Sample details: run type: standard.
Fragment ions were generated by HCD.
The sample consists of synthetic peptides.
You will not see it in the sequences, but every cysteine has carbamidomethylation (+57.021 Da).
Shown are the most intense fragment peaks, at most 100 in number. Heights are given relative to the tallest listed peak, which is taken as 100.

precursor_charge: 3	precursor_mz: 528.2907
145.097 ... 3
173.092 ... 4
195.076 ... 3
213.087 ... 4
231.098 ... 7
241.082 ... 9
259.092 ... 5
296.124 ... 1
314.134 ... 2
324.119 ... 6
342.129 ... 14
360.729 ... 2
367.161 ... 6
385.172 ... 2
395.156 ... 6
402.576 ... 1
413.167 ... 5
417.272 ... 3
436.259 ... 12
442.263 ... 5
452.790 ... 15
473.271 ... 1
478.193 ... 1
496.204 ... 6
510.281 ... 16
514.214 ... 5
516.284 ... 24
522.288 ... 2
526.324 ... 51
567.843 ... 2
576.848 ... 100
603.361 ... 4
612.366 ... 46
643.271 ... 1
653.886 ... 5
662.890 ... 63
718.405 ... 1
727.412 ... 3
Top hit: EETATFALLYRLR
ID confidence: 99%
PTMs: none
Calculated monoisotopic mass: 1581.8515 Da
Precursor error: -0.8 ppm
Explained intensity: 79%
Backbone bonds with an ion: 8 of 12
Measured neutral mass: 1581.850 Da
Peak identities: y9++ (576.848) | y11++ (662.890) | y8++ (526.324) | y10++ (612.366) | y7++ (452.790) | b3-H2O (342.129) | b2-H2O (241.082) | a2 (231.098) | b2 (259.092) | b5-H2O (514.214) | y11-H2O++ (653.886) | y11+++ (442.263) | b4-H2O (413.167) | TA internal (173.092) | y10-H2O++ (603.361) | y12++ (727.412) | y6++ (417.272) | TA-CO internal (145.097) | y9-H2O++ (567.843) | y5++ (360.729) | precursor-H2O+++ (522.288) | y12-H2O++ (718.405)